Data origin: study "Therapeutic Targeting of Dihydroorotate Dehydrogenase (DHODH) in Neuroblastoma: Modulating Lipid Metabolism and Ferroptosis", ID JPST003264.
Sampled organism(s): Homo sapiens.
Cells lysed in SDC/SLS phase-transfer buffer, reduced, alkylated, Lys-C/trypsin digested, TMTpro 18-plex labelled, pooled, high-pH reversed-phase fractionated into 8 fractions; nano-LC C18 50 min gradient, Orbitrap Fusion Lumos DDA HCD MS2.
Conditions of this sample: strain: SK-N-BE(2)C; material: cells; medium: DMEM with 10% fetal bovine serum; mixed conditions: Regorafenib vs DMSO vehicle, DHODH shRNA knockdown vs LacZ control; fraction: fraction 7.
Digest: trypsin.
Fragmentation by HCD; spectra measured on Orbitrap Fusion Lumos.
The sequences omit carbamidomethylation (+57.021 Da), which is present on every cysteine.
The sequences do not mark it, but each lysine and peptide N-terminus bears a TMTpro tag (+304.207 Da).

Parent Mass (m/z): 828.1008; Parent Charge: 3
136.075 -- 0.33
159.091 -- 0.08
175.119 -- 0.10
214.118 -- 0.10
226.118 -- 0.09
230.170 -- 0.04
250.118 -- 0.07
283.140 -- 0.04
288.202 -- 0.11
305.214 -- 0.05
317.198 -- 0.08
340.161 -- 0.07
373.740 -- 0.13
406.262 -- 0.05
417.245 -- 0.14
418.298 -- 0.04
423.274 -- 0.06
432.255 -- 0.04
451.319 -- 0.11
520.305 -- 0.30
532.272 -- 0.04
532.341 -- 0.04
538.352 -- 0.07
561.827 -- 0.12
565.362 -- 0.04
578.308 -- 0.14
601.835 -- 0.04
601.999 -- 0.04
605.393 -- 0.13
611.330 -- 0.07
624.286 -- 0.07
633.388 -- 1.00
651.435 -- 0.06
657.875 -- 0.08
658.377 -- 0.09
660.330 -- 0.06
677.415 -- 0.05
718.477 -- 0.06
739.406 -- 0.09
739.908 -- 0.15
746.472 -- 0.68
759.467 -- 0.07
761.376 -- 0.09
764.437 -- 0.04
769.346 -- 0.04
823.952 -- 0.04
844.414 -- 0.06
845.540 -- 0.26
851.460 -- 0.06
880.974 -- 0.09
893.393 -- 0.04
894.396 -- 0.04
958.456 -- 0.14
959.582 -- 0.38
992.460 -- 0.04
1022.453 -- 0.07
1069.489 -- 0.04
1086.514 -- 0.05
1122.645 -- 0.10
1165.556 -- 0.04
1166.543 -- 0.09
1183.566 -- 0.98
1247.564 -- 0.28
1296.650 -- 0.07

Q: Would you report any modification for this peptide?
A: Yes, the peptide has oxidation on M12.

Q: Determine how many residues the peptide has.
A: Peptide length = 18 residues.

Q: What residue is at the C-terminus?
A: It is arginine (R).

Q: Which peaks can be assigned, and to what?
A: 175.119 [y(1)]; 288.202 [y(2)]; 417.245 [y(3)]; 532.272 [y(4)]; 660.330 [y(5)]; 761.376 [y(6)]; 1022.453 [y(8)]; 1247.564 [y(10)]; 624.286 [y(10)(2+)]; 406.262 [b(1)]; 520.305 [b(2)]; 633.388 [b(3)]; 746.472 [b(4)]; 845.540 [b(5)]; 959.582 [b(6)]; 1122.645 [b(7)]; 844.414 [y(7)-CH4SO]; 958.456 [y(8)-CH4SO]; 1086.514 [y(9)-CH4SO]; 1183.566 [y(10)-CH4SO]; 1296.650 [y(11)-CH4SO]; 605.393 [a(3)]; 718.477 [a(4)]; 214.118 [internal VN]; 226.118 [internal PQ]; 340.161 [internal PQN]; 136.075 [imm(Y)]; 305.214 [cleaved tag]

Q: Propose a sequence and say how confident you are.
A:
1) TNLIVNYLPQNM[Oxidation]TQDELR (prob. 0.99)

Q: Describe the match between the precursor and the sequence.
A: The theoretical value, m/z 828.1025, yields a relative error of -2.1 ppm.

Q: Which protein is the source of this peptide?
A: ELAV-like protein 1 (ELAVL1, Q15717), residues 20 to 37.

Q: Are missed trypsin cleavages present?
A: Missed cleavages: none.

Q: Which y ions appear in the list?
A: y1, y2, y3, y4, y5, y6, y8 and y10.